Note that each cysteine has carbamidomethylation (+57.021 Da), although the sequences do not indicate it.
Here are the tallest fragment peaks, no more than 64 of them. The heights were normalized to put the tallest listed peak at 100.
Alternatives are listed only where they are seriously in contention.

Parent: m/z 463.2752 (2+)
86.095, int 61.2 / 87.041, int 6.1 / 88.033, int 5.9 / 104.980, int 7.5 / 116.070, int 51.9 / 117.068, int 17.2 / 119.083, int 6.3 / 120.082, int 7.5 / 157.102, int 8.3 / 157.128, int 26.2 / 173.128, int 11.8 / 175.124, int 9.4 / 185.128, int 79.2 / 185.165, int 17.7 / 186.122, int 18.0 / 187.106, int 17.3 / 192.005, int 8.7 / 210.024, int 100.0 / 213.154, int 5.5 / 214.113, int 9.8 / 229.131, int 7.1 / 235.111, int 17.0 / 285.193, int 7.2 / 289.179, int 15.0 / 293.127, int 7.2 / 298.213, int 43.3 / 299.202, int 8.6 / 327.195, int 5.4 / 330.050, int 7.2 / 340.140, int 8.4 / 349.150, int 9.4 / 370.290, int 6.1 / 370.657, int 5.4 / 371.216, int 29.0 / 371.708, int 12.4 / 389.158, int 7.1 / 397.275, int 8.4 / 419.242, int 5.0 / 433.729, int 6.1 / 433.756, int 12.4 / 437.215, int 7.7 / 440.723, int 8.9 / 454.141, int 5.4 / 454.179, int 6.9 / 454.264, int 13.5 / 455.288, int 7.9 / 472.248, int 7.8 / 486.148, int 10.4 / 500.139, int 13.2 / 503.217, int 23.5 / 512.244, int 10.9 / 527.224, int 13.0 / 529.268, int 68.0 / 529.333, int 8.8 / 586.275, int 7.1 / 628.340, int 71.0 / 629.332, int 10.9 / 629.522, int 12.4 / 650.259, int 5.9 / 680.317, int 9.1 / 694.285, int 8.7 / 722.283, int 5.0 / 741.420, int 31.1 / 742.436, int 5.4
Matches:
1. ALIVGPAER - 0.98
Theoretical neutral mass: 924.5393 Da; Precursor mass error: -3.7 ppm; Matched intensity: 40%; Bonds covered: 4 of 8; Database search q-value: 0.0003; Residues the ladder does not order: A1-L2, P6-R9
Annotated peaks: imm(L/I) 86.10, b2 185.13, b3 298.21, y7^2 371.22, b4 397.28, y8-NH3^2 419.24, prec-H2O^2 454.26, y4 472.25, y5-NH3 512.24, y5 529.27, y6 628.34, y7 741.42

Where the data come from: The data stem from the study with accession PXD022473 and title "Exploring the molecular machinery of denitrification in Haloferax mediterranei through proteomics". Sample species: Haloferax mediterranei ATCC 33500. Sample conditions: strain: R-4 (ATCC 33500); material: membrane fraction (detergent micelles); genotype: wild type; treatment: anaerobic with 50 mM nitrate (denitrifying); time: 6 days anaerobic incubation; medium: 20% salt water with 0.5% yeast extract; extract: Triton X-100 solubilised membrane proteins; method: reversed-phase peptide LC, positive ESI QTOF, Auto MS/MS. The protein sample was treated with trypsin for digestion. Fragmentation was carried out by CID.